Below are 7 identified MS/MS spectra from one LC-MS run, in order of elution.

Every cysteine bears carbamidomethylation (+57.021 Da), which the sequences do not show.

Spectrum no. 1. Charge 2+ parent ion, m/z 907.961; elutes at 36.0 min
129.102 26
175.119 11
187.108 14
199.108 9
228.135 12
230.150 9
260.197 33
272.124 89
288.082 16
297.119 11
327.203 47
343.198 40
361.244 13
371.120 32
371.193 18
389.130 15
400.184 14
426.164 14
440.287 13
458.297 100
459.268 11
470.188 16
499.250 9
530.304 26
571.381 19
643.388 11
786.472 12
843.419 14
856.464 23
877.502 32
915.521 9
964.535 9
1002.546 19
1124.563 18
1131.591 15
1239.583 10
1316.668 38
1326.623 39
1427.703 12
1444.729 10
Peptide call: VGDVQGQESESQLPTKI (99%)
Monoisotopic mass: 1813.9058 Da
Source protein: Deubiquitinating protein VCPIP1 (VCPIP1, Q96JH7)
Neutral mass: 1813.907 Da
Order not shown by the fragments: V1-D3, G6-Q7, S11-Q12, K16-I17
Interpreted peaks: 129.102 a2, 199.108 internal PT, 228.135 internal VQ, 230.150 internal TK, 260.197 y2, 272.124 b3, 327.203 internal PTK, 343.198 a4, 361.244 y3, 371.193 b4, 400.184 internal GDVQ, 440.287 y4-H2O, 458.297 y4, 499.250 b5, 571.381 y5, 786.472 y7, 915.521 y8, 1002.546 y9, 1131.591 y10, 1316.668 y12, 1427.703 y13-NH3, 1444.729 y13

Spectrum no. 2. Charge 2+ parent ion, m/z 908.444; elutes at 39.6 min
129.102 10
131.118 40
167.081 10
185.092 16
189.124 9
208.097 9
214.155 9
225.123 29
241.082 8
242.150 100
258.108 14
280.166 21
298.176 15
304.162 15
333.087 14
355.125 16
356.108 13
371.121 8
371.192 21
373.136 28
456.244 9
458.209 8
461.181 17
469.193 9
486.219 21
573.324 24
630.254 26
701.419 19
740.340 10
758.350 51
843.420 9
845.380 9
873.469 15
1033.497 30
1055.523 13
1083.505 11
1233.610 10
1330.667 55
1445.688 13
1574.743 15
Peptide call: IQEDPSLCGDKPSISAV (99%)
Monoisotopic mass: 1814.8720 Da
Source protein: COMM domain-containing protein 9 (COMMD9, Q9P000)
Neutral mass: 1814.873 Da
Order not shown by the fragments: I1-Q2, S6-L7, G9-D10, P12-S15, A16-V17
Interpreted peaks: 167.081 internal PS-H2O, 185.092 internal PS, 189.124 y2, 214.155 a2, 225.123 b2-NH3, 242.150 b2, 258.108 internal QE, 280.166 internal PSL-H2O, 298.176 internal PSL, 333.087 internal CGD, 355.125 internal QED-H2O, 371.192 b3, 373.136 internal QED, 456.244 internal PSISA, 458.209 internal PSLC, 461.181 internal CGDK, 469.193 b4-NH3, 486.219 b4, 573.324 y6, 630.254 internal PSLCGD, 701.419 y7, 873.469 y9, 1033.497 y10, 1233.610 y12, 1330.667 y13, 1445.688 y14, 1574.743 y15

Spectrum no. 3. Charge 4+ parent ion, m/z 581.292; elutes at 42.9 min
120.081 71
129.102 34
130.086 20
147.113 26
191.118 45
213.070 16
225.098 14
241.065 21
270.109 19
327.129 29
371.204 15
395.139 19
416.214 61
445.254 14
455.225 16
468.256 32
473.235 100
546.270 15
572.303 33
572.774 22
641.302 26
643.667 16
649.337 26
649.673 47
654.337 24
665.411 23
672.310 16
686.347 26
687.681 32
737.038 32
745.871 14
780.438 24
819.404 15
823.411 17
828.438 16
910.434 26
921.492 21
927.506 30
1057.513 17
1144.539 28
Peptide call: [+43.0058]-AFDVRPGGVVHSFSHNVGPGDK (99%)
Monoisotopic mass: 2321.1301 Da
Source protein: Myeloid-derived growth factor (MYDGF, Q969H8)
Neutral mass: 2321.139 Da
Order not shown by the fragments: A1-D3, V4-V10, P19-G20
Interpreted peaks: 120.081 imm(F), 129.102 y1-H2O, 130.086 y1-NH3, 147.113 y1, 225.098 internal HS, 270.109 internal PGD, 327.129 internal GPGD, 371.204 internal DVR, 416.214 y4, 455.225 y5-H2O, 468.256 internal DVRP, 473.235 y5, 546.270 b15 3+, 572.303 y6, 572.774 y11 2+, 641.302 y12 2+, 649.337 y19 3+, 649.673 y19 3+ M+1, 686.347 y7, 687.681 b20 3+, 823.411 y8, 910.434 y9, 1057.513 y10, 1144.539 y11

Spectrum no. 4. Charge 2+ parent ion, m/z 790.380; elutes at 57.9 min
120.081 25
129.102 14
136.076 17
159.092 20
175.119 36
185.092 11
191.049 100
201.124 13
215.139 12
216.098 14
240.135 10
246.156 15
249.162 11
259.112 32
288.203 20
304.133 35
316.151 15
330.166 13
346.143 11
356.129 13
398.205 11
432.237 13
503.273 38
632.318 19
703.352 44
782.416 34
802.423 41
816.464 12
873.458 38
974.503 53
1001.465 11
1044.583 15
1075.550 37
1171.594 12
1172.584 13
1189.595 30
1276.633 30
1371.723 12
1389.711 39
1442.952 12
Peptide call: [+43.0058]-M[+15.9949]LSNTTAVAEAWAR (99%)
Monoisotopic mass: 1578.7460 Da
Source protein: Tubulin alpha-1C chain (TUBA1C, Q9BQE3)
Neutral mass: 1578.745 Da
Order not shown by the fragments: none
Interpreted peaks: 159.092 imm(W), 175.119 y1, 191.049 b1, 201.124 internal LS, 216.098 internal NT, 240.135 b2-CH4SO, 246.156 y2, 304.133 b2, 432.237 y3, 503.273 y4, 632.318 y5, 703.352 y6, 802.423 y7, 873.458 y8, 974.503 y9, 1075.550 y10, 1171.594 y11-H2O, 1189.595 y11, 1276.633 y12, 1389.711 y13

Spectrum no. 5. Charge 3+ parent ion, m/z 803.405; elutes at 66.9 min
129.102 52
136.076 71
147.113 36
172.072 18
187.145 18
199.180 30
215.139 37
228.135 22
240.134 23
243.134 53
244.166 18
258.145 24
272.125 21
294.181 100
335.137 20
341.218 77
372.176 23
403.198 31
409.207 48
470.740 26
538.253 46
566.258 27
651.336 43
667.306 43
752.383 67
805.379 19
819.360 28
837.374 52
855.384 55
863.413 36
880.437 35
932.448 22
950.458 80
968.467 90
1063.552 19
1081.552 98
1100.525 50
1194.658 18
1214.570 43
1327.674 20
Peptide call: GLEEHTSTLLLNGYQTLEDFK (99%)
Monoisotopic mass: 2407.1907 Da
Source protein: SAM and SH3 domain-containing protein 3 (SASH3, O75995)
Neutral mass: 2407.193 Da
Order not shown by the fragments: G1-H5, S7-T8, G13-Y14
Interpreted peaks: 129.102 y1-H2O, 136.076 imm(Y), 147.113 y1, 172.072 internal NG, 187.145 internal TL-CO, 215.139 internal TL, 228.135 internal LN, 243.134 internal LE, 294.181 y2, 335.137 internal NGY, 341.218 internal LLN, 372.176 internal LEE, 409.207 y3, 538.253 y4, 566.258 b5, 651.336 y5, 667.306 b6, 752.383 y6, 837.374 b8-H2O, 855.384 b8, 863.413 y7-NH3, 880.437 y7, 950.458 b9-H2O, 968.467 b9, 1063.552 b10-H2O, 1081.552 b10, 1100.525 y9, 1214.570 y10

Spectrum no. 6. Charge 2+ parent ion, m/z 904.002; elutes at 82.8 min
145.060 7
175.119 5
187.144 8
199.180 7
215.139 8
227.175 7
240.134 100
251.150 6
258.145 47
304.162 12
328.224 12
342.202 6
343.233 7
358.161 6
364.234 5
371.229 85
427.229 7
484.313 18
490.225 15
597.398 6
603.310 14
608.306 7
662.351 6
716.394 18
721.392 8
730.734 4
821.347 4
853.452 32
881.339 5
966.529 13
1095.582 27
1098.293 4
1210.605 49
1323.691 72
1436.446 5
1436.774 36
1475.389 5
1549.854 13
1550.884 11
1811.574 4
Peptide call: [+43.0058]-TILIIDEIHLLGEER (99%)
Monoisotopic mass: 1805.9887 Da
Source protein: Activating signal cointegrator 1 complex subunit 3 (ASCC3, Q8N3C0)
Neutral mass: 1805.989 Da
Order not shown by the fragments: G12-E13
Interpreted peaks: 145.060 b1, 175.119 y1, 199.180 internal IL-CO, 227.175 internal IL, 240.134 b2-H2O, 251.150 internal IH, 258.145 b2, 304.162 y2, 342.202 internal IID, 343.233 a3, 358.161 internal IDE, 364.234 internal IHL, 371.229 b3, 427.229 y7 2+, 484.313 b4, 490.225 y4, 597.398 b5, 603.310 y5, 662.351 y11 2+, 716.394 y6, 853.452 y7, 966.529 y8, 1095.582 y9, 1210.605 y10, 1323.691 y11, 1436.774 y12, 1549.854 y13

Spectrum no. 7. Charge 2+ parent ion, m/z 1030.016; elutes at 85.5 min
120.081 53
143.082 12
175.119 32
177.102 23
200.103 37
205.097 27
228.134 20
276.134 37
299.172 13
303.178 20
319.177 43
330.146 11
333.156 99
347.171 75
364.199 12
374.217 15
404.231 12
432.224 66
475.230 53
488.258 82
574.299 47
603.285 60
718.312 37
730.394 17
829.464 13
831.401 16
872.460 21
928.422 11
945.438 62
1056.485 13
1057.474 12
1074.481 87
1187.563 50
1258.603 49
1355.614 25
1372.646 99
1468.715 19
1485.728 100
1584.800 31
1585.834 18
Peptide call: [+43.0058]-VGFQVLNAIENLDDNAQR (99%)
Monoisotopic mass: 2058.0130 Da
Source protein: Torsin-4A (TOR4A, Q9NXH8)
Neutral mass: 2058.017 Da
Order not shown by the fragments: none
Interpreted peaks: 120.081 imm(F), 143.082 b1, 175.119 y1, 177.102 internal GF-CO, 200.103 b2, 205.097 internal GF, 228.134 internal QV, 276.134 internal FQ, 299.172 internal LNA, 303.178 y2, 319.177 a3, 333.156 internal GFQ, 347.171 b3, 374.217 y3, 432.224 internal GFQV, 475.230 b4, 488.258 y4, 574.299 b5, 603.285 y5, 718.312 y6, 831.401 y7, 872.460 b8, 945.438 y8, 1074.481 y9, 1187.563 y10, 1258.603 y11, 1355.614 y12-NH3, 1372.646 y12, 1468.715 y13-NH3, 1485.728 y13, 1584.800 y14

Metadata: The sample analysed here came from Homo sapiens. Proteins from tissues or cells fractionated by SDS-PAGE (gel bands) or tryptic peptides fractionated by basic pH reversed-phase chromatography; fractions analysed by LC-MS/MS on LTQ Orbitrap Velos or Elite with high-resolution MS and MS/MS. Recorded for this sample: clinical group: histologically normal; time: adult; material: monocytes; extract: basic reversed-phase peptide fractionation; method: basic reversed-phase fractionation, LTQ Orbitrap Elite; fraction: 23. Spectra were acquired by HCD fragmentation.